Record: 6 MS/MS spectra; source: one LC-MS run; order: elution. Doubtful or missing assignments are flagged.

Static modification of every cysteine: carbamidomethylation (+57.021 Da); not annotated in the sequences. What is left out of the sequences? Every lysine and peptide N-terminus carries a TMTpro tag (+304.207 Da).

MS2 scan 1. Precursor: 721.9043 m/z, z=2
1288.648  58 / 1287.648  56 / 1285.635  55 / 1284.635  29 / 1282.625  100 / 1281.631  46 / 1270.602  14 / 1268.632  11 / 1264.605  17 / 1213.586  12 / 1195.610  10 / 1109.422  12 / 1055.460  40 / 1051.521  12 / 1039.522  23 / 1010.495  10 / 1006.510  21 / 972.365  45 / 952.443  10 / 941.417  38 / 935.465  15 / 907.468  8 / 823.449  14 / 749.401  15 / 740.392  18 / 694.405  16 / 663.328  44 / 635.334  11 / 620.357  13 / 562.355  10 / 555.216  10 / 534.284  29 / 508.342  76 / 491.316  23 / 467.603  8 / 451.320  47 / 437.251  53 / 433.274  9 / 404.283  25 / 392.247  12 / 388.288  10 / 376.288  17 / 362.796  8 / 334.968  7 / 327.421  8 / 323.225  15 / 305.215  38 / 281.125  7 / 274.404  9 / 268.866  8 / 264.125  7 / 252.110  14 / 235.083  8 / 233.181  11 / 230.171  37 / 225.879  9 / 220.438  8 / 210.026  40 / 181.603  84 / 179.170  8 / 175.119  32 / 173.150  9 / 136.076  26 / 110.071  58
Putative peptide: VSEEGEGK (prob. 99%)
Fragment annotation:
1288.648  58 = n/a / 1287.648  56 = n/a / 1285.635  55 = n/a / 1284.635  29 = n/a / 1282.625  100 = n/a / 1281.631  46 = n/a / 1270.602  14 = n/a / 1268.632  11 = n/a / 1264.605  17 = n/a / 1213.586  12 = n/a / 1195.610  10 = n/a / 1109.422  12 = n/a / 1055.460  40 = n/a / 1051.521  12 = n/a / 1039.522  23 = y7 / 1010.495  10 = n/a / 1006.510  21 = n/a / 972.365  45 = n/a / 952.443  10 = n/a / 941.417  38 = n/a / 935.465  15 = b6 / 907.468  8 = a6 / 823.449  14 = y5 / 749.401  15 = b4 / 740.392  18 = n/a / 694.405  16 = y4 / 663.328  44 = n/a / 635.334  11 = n/a / 620.357  13 = b3 / 562.355  10 = n/a / 555.216  10 = n/a / 534.284  29 = n/a / 508.342  76 = y2 / 491.316  23 = b2 / 467.603  8 = n/a / 451.320  47 = y1 / 437.251  53 = n/a / 433.274  9 = n/a / 404.283  25 = b1 / 392.247  12 = n/a / 388.288  10 = n/a / 376.288  17 = a1 / 362.796  8 = n/a / 334.968  7 = n/a / 327.421  8 = n/a / 323.225  15 = n/a / 305.215  38 = whole tag / 281.125  7 = n/a / 274.404  9 = n/a / 268.866  8 = n/a / 264.125  7 = n/a / 252.110  14 = n/a / 235.083  8 = n/a / 233.181  11 = n/a / 230.171  37 = n/a / 225.879  9 = n/a / 220.438  8 = n/a / 210.026  40 = n/a / 181.603  84 = n/a / 179.170  8 = n/a / 175.119  32 = n/a / 173.150  9 = n/a / 136.076  26 = n/a / 110.071  58 = n/a

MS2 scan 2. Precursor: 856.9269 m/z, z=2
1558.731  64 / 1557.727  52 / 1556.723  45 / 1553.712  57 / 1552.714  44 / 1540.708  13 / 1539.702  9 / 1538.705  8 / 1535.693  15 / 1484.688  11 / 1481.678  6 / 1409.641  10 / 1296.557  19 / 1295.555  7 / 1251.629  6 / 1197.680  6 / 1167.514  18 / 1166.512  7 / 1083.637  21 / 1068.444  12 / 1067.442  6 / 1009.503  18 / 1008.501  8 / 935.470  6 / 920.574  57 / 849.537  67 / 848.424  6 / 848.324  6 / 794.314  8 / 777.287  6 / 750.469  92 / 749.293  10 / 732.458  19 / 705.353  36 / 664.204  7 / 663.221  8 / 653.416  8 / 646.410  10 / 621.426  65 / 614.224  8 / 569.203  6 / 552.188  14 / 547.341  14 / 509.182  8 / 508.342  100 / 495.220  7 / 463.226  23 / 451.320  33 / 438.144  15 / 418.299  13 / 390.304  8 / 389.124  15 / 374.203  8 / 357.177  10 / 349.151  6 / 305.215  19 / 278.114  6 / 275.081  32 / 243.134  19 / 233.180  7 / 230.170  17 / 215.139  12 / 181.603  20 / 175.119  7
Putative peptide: LEVSCDLESGGSR (prob. 85%)
Source protein: 182 kDa tankyrase-1-binding protein (Tnks1bp1, P58871)
Fragment annotation:
1558.731  64 = n/a / 1557.727  52 = n/a / 1556.723  45 = n/a / 1553.712  57 = n/a / 1552.714  44 = n/a / 1540.708  13 = n/a / 1539.702  9 = n/a / 1538.705  8 = n/a / 1535.693  15 = n/a / 1484.688  11 = n/a / 1481.678  6 = n/a / 1409.641  10 = n/a / 1296.557  19 = n/a / 1295.555  7 = y12 / 1251.629  6 = n/a / 1197.680  6 = n/a / 1167.514  18 = n/a / 1166.512  7 = y11 / 1083.637  21 = n/a / 1068.444  12 = n/a / 1067.442  6 = y10 / 1009.503  18 = n/a / 1008.501  8 = b6 / 935.470  6 = n/a / 920.574  57 = n/a / 849.537  67 = n/a / 848.424  6 = n/a / 848.324  6 = n/a / 794.314  8 = n/a / 777.287  6 = n/a / 750.469  92 = n/a / 749.293  10 = n/a / 732.458  19 = n/a / 705.353  36 = y7 / 664.204  7 = n/a / 663.221  8 = n/a / 653.416  8 = n/a / 646.410  10 = b3 / 621.426  65 = n/a / 614.224  8 = n/a / 569.203  6 = n/a / 552.188  14 = n/a / 547.341  14 = b2 / 509.182  8 = n/a / 508.342  100 = n/a / 495.220  7 = n/a / 463.226  23 = y5 / 451.320  33 = n/a / 438.144  15 = n/a / 418.299  13 = b1 / 390.304  8 = a1 / 389.124  15 = n/a / 374.203  8 = n/a / 357.177  10 = n/a / 349.151  6 = n/a / 305.215  19 = whole tag / 278.114  6 = n/a / 275.081  32 = n/a / 243.134  19 = n/a / 233.180  7 = n/a / 230.170  17 = n/a / 215.139  12 = n/a / 181.603  20 = n/a / 175.119  7 = y1

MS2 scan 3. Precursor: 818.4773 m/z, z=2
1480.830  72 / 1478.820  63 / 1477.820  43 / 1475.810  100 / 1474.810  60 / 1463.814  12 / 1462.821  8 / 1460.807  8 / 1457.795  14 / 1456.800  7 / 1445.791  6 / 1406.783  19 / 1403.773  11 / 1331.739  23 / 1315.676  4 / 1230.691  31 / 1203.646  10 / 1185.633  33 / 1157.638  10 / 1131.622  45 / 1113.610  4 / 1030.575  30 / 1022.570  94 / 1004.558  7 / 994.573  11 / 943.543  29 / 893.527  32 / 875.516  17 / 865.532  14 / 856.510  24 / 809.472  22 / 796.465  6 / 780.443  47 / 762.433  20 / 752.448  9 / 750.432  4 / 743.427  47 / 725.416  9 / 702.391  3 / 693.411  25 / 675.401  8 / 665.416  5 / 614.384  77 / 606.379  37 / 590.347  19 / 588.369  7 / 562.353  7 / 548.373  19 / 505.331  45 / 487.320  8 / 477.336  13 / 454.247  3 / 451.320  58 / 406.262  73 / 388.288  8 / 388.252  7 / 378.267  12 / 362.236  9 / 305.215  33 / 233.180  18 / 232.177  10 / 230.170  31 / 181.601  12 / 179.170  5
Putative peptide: TVTSSLEYK (prob. 99%)
Source protein: CD166 antigen (Alcam, Q61490)
Fragment annotation:
1480.830  72 = n/a / 1478.820  63 = n/a / 1477.820  43 = n/a / 1475.810  100 = n/a / 1474.810  60 = n/a / 1463.814  12 = n/a / 1462.821  8 = n/a / 1460.807  8 = n/a / 1457.795  14 = n/a / 1456.800  7 = n/a / 1445.791  6 = n/a / 1406.783  19 = n/a / 1403.773  11 = n/a / 1331.739  23 = n/a / 1315.676  4 = n/a / 1230.691  31 = y8 / 1203.646  10 = n/a / 1185.633  33 = b8 / 1157.638  10 = a8 / 1131.622  45 = y7 / 1113.610  4 = y7-H2O / 1030.575  30 = y6 / 1022.570  94 = b7 / 1004.558  7 = b7-H2O / 994.573  11 = a7 / 943.543  29 = y5 / 893.527  32 = b6 / 875.516  17 = b6-H2O / 865.532  14 = a6 / 856.510  24 = y4 / 809.472  22 = precursor-H2O 2+ / 796.465  6 = n/a / 780.443  47 = b5 / 762.433  20 = b5-H2O / 752.448  9 = a5 / 750.432  4 = n/a / 743.427  47 = y3 / 725.416  9 = y3-H2O / 702.391  3 = n/a / 693.411  25 = b4 / 675.401  8 = b4-H2O / 665.416  5 = a4 / 614.384  77 = y2 / 606.379  37 = b3 / 590.347  19 = n/a / 588.369  7 = b3-H2O / 562.353  7 = n/a / 548.373  19 = n/a / 505.331  45 = b2 / 487.320  8 = b2-H2O / 477.336  13 = a2 / 454.247  3 = n/a / 451.320  58 = y1 / 406.262  73 = b1 / 388.288  8 = n/a / 388.252  7 = n/a / 378.267  12 = a1 / 362.236  9 = n/a / 305.215  33 = whole tag / 233.180  18 = n/a / 232.177  10 = n/a / 230.170  31 = n/a / 181.601  12 = n/a / 179.170  5 = n/a

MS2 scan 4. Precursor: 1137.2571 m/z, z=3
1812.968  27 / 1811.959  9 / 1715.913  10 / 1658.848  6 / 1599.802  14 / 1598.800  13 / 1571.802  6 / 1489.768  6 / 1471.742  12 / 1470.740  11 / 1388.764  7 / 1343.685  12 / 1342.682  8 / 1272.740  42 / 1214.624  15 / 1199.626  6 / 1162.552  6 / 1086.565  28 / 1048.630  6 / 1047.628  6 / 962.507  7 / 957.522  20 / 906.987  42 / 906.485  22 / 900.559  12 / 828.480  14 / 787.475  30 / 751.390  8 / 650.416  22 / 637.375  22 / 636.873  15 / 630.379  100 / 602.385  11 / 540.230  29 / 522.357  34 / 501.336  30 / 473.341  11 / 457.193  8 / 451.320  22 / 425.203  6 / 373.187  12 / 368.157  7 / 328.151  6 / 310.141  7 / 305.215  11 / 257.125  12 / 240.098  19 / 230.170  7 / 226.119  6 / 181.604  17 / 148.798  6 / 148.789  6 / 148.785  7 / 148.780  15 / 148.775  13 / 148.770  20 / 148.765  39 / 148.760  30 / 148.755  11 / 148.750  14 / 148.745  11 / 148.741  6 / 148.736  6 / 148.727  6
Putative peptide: PVEPTEEQQQQPPTEDPQFLHQAK (prob. 99%)
Source protein: Synapse-associated protein 1 (Syap1, Q9D5V6)
Fragment annotation:
1812.968  27 = n/a / 1811.959  9 = y13 / 1715.913  10 = n/a / 1658.848  6 = n/a / 1599.802  14 = b11 M+1 / 1598.800  13 = b11 / 1571.802  6 = n/a / 1489.768  6 = n/a / 1471.742  12 = b10 M+1 / 1470.740  11 = b10 / 1388.764  7 = n/a / 1343.685  12 = b9 M+1 / 1342.682  8 = b9 / 1272.740  42 = y8 / 1214.624  15 = b8 / 1199.626  6 = n/a / 1162.552  6 = n/a / 1086.565  28 = b7 / 1048.630  6 = y6 M+1 / 1047.628  6 = y6 / 962.507  7 = n/a / 957.522  20 = b6 / 906.987  42 = y13 2+ M+1 / 906.485  22 = y13 2+ / 900.559  12 = y5 / 828.480  14 = b5 / 787.475  30 = y4 / 751.390  8 = int PQFLHQ / 650.416  22 = y3 / 637.375  22 = y8 2+ M+1 / 636.873  15 = y8 2+ / 630.379  100 = b3 / 602.385  11 = a3 / 540.230  29 = int PPTED / 522.357  34 = y2 / 501.336  30 = b2 / 473.341  11 = a2 / 457.193  8 = int EPTE / 451.320  22 = y1 / 425.203  6 = int PPTE / 373.187  12 = int PQF / 368.157  7 = n/a / 328.151  6 = int EPT / 310.141  7 = int EPT-H2O / 305.215  11 = whole tag / 257.125  12 = int QQ / 240.098  19 = n/a / 230.170  7 = n/a / 226.119  6 = int QP / 181.604  17 = n/a / 148.798  6 = n/a / 148.789  6 = n/a / 148.785  7 = n/a / 148.780  15 = n/a / 148.775  13 = n/a / 148.770  20 = n/a / 148.765  39 = n/a / 148.760  30 = n/a / 148.755  11 = n/a / 148.750  14 = n/a / 148.745  11 = n/a / 148.741  6 = n/a / 148.736  6 = n/a / 148.727  6 = n/a

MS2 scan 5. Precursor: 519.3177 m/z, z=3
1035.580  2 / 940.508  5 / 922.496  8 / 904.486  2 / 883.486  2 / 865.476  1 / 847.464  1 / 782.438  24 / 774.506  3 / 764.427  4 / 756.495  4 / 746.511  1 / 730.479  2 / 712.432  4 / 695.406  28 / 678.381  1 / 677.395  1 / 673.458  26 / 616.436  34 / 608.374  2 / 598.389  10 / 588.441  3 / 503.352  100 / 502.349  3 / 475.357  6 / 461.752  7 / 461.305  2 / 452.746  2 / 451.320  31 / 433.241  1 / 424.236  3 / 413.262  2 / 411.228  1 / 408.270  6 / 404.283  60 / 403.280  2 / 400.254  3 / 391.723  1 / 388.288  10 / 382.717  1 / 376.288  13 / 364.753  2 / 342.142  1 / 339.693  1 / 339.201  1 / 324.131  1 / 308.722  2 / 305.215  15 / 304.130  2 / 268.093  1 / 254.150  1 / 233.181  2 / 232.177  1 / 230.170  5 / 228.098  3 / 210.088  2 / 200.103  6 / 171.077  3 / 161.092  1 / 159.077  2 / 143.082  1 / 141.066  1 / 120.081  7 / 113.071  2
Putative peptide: VVLGTSN(-nh3)FK (prob. 75%)
Fragment annotation:
1035.580  2 = y7-H2O / 940.508  5 = y6 / 922.496  8 = y6-H2O / 904.486  2 = n/a / 883.486  2 = y5 / 865.476  1 = y5-H2O / 847.464  1 = n/a / 782.438  24 = y4 / 774.506  3 = b5 / 764.427  4 = y4-H2O / 756.495  4 = b5-H2O / 746.511  1 = a5 / 730.479  2 = n/a / 712.432  4 = n/a / 695.406  28 = y3 / 678.381  1 = y3-NH3 / 677.395  1 = y3-H2O / 673.458  26 = b4 / 616.436  34 = b3 / 608.374  2 = n/a / 598.389  10 = y2 / 588.441  3 = a3 / 503.352  100 = b2 / 502.349  3 = n/a / 475.357  6 = a2 / 461.752  7 = y6-H2O 2+ / 461.305  2 = n/a / 452.746  2 = n/a / 451.320  31 = y1 / 433.241  1 = y5-H2O 2+ / 424.236  3 = n/a / 413.262  2 = n/a / 411.228  1 = n/a / 408.270  6 = n/a / 404.283  60 = b1 / 403.280  2 = n/a / 400.254  3 = n/a / 391.723  1 = y4 2+ / 388.288  10 = n/a / 382.717  1 = y4-H2O 2+ / 376.288  13 = a1 / 364.753  2 = n/a / 342.142  1 = n/a / 339.693  1 = y3-NH3 2+ / 339.201  1 = n/a / 324.131  1 = n/a / 308.722  2 = n/a / 305.215  15 = whole tag / 304.130  2 = n/a / 268.093  1 = n/a / 254.150  1 = n/a / 233.181  2 = n/a / 232.177  1 = n/a / 230.170  5 = n/a / 228.098  3 = n/a / 210.088  2 = n/a / 200.103  6 = n/a / 171.077  3 = n/a / 161.092  1 = n/a / 159.077  2 = int GT / 143.082  1 = n/a / 141.066  1 = int GT-H2O / 120.081  7 = imm. F / 113.071  2 = n/a

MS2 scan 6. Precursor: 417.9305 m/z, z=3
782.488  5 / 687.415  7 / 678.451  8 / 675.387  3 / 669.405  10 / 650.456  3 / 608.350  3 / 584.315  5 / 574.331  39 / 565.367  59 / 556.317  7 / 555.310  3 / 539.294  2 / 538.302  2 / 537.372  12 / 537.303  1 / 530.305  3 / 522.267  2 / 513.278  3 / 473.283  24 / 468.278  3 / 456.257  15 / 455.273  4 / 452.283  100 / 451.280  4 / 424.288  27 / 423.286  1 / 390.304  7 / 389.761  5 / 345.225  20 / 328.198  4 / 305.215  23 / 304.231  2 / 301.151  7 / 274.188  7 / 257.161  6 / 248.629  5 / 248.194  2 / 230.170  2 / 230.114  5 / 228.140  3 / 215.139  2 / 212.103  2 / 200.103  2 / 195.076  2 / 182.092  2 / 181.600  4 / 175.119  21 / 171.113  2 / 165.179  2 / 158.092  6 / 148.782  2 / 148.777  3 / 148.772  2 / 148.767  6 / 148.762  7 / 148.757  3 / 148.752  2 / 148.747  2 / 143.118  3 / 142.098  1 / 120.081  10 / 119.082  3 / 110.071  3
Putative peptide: FLLTQAVR (prob. 99%)
Source protein: 26S proteasome non-ATPase regulatory subunit 3 (Psmd3, P14685)
Fragment annotation:
782.488  5 = y7-H2O / 687.415  7 = y6 / 678.451  8 = b3 / 675.387  3 = n/a / 669.405  10 = y6-H2O / 650.456  3 = a3 / 608.350  3 = n/a / 584.315  5 = n/a / 574.331  39 = y5 / 565.367  59 = b2 / 556.317  7 = y5-H2O / 555.310  3 = n/a / 539.294  2 = n/a / 538.302  2 = n/a / 537.372  12 = a2 / 537.303  1 = n/a / 530.305  3 = n/a / 522.267  2 = n/a / 513.278  3 = n/a / 473.283  24 = y4 / 468.278  3 = n/a / 456.257  15 = y4-NH3 / 455.273  4 = y4-H2O / 452.283  100 = b1 / 451.280  4 = n/a / 424.288  27 = a1 / 423.286  1 = n/a / 390.304  7 = n/a / 389.761  5 = n/a / 345.225  20 = y3 / 328.198  4 = y3-NH3 / 305.215  23 = whole tag / 304.231  2 = n/a / 301.151  7 = int TQA / 274.188  7 = y2 / 257.161  6 = y2-NH3 / 248.629  5 = n/a / 248.194  2 = n/a / 230.170  2 = n/a / 230.114  5 = int TQ / 228.140  3 = n/a / 215.139  2 = int LT / 212.103  2 = int TQ-H2O / 200.103  2 = int QA / 195.076  2 = n/a / 182.092  2 = n/a / 181.600  4 = n/a / 175.119  21 = y1 / 171.113  2 = int AV / 165.179  2 = n/a / 158.092  6 = y1-NH3 / 148.782  2 = n/a / 148.777  3 = n/a / 148.772  2 = n/a / 148.767  6 = n/a / 148.762  7 = n/a / 148.757  3 = n/a / 148.752  2 = n/a / 148.747  2 = n/a / 143.118  3 = int AV-CO / 142.098  1 = n/a / 120.081  10 = imm. F / 119.082  3 = n/a / 110.071  3 = n/a

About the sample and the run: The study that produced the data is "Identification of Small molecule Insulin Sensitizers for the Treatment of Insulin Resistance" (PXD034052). The sample was sourced from Mus musculus. Conditions of this sample: multiplex: pooled TMTpro-16plex channels of mixed experimental conditions. The proteins had been digested by trypsin. The instrument was Orbitrap Eclipse, and the fragmentation method was HCD.